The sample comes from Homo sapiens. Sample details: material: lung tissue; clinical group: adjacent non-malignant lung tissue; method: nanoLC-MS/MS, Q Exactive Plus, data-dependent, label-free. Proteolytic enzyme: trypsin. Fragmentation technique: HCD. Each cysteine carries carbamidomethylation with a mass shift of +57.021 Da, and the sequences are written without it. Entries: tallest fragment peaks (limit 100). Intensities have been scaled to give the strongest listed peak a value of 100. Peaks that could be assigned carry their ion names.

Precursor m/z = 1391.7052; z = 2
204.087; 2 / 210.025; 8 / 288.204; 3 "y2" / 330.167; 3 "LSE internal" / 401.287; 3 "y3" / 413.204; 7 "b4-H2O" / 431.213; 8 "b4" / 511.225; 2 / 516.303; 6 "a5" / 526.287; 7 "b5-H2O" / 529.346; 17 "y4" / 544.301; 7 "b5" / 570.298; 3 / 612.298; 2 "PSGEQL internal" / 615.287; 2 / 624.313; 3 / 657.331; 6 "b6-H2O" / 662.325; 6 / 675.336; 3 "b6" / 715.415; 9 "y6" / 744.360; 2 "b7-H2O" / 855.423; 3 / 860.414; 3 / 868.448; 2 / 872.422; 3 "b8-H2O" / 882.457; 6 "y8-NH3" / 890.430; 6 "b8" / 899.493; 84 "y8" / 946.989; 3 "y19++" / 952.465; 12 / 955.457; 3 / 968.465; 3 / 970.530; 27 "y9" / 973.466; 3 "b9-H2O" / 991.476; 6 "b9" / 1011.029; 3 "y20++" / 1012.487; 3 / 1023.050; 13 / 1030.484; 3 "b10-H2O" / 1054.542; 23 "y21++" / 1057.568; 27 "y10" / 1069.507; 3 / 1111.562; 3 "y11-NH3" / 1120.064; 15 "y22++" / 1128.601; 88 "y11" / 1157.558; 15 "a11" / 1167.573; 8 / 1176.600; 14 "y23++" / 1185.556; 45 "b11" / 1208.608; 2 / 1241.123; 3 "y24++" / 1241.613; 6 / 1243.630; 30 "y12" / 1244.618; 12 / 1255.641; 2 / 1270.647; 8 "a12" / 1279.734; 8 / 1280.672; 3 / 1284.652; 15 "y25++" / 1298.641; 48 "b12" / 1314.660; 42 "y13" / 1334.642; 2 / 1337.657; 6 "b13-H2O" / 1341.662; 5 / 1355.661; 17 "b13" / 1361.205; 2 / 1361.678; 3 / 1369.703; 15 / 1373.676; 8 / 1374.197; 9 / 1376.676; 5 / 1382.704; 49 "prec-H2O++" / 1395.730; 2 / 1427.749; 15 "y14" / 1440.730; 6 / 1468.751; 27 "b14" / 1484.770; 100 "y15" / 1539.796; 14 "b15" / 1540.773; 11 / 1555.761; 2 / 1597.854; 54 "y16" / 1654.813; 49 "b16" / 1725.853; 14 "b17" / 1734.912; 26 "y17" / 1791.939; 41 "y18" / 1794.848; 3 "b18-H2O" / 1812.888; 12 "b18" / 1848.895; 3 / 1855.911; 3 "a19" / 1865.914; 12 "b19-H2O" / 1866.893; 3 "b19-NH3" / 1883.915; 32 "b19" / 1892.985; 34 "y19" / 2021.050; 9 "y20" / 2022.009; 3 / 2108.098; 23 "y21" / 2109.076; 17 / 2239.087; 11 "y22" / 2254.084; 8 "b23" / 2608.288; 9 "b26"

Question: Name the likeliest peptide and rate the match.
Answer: TLSELMSQTGHLGLAN[Deamidated]ASAPSGEQLLR (prob. 99%)